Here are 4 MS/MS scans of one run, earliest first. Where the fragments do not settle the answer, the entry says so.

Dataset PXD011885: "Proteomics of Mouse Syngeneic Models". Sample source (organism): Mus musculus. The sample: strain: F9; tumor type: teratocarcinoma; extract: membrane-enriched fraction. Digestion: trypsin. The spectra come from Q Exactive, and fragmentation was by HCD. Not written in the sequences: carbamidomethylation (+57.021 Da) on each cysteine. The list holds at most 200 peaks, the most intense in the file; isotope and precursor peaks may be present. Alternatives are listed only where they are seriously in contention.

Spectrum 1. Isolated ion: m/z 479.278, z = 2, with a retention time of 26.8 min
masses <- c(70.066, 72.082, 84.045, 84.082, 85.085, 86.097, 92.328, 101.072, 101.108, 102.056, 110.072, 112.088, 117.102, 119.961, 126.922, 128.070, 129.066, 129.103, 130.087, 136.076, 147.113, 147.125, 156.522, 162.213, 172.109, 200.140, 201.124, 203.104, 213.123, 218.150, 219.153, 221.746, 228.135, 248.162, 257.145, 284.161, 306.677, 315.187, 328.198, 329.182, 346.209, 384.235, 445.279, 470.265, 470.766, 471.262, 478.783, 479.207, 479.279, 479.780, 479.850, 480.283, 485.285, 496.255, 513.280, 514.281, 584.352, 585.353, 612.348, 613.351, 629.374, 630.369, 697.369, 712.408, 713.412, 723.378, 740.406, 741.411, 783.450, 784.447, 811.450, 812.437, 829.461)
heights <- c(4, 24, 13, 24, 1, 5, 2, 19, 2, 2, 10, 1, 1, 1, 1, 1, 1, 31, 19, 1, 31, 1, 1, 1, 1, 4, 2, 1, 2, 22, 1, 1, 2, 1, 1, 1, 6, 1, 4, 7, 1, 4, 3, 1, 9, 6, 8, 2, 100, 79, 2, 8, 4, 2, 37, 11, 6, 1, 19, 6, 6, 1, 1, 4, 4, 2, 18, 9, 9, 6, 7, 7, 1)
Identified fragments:
prec++	479.279
prec++ M+1	479.780
b5+	513.280
y1-H2O+	129.103
y1+	147.113
imm K-NH3	84.082
imm V	72.082
y2+	218.150
b6+	612.348
imm Q	101.072
y1-NH3+	130.087
b7+	740.406
imm E-H2O	84.045
b5+ M+1	514.281
a8+	783.450
prec-NH3++	470.766
b7+ M+1	741.411
prec++ M+2	480.283
y3-NH3+	329.182
b8+	811.450
b6++	306.677
a8+ M+1	784.447
b6+ M+1	613.351
a6+	584.352
imm L/I	86.097
a7+	712.408
y3-H2O+	328.198
b4+	384.235
y2-H2O+	200.140
a5+	485.285
y4+	445.279
imm K	101.108
y2-NH3+	201.124
imm E	102.056
b7-NH3+	723.378
b5-NH3+	496.255
internal VQ	228.135
a6+ M+1	585.353
imm R-NH3	112.088
y2+ M+1	219.153
internal LEVQ	470.265
y3+	346.209
b5++	257.145
imm K-NH3 M+1	85.085
Assignment: RGGLEVQAK
Match confidence: 0.99

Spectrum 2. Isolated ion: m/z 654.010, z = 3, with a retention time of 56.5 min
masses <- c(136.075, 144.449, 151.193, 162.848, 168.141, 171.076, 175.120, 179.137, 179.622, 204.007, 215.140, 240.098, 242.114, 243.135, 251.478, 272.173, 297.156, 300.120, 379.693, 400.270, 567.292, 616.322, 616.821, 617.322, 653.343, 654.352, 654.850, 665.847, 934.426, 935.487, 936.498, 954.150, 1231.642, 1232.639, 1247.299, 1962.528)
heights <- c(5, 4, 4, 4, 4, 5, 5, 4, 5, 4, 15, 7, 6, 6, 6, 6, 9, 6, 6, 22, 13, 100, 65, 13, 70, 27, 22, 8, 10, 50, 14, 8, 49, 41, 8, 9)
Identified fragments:
y10++	616.322
y10++ M+1	616.821
y7+	935.487
y10+	1231.642
y10+ M+1	1232.639
y3+	400.270
a2+	215.140
y7+ M+1	936.498
y10++ M+2	617.322
internal PAQ	297.156
b2+	243.135
y2+	272.173
y1+	175.120
Assignment: LEQSTAVPAQPHWDKPR
Match confidence: 0.90

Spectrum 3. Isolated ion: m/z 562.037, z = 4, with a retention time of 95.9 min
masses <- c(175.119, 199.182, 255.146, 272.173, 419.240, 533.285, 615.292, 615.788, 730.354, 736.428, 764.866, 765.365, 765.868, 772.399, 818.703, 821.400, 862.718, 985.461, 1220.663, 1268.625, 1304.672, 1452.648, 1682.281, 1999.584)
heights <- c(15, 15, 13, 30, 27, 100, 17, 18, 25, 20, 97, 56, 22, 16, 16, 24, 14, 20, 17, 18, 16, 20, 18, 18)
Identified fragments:
y4+	533.285
b14++	764.866
b14++ M+1	765.365
y2+	272.173
y3+	419.240
b14++ M+2	765.868
b11++ M+1	615.788
b11++	615.292
y1+	175.119
y2-NH3+	255.146
Assignment: KGVCDQSFGIHVAELANFPR
Match confidence: 0.90

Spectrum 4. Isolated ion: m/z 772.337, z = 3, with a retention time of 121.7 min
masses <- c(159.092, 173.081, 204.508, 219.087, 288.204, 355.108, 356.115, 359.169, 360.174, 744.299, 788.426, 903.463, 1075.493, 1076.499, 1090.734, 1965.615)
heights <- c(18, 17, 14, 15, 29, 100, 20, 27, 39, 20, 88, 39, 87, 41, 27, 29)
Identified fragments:
y7+	788.426
y10+	1075.493
y10+ M+1	1076.499
y8+	903.463
y2+	288.204
imm W	159.092
Assignment: MCINMEWGAFGDDGTLNDIR
Match confidence: 0.60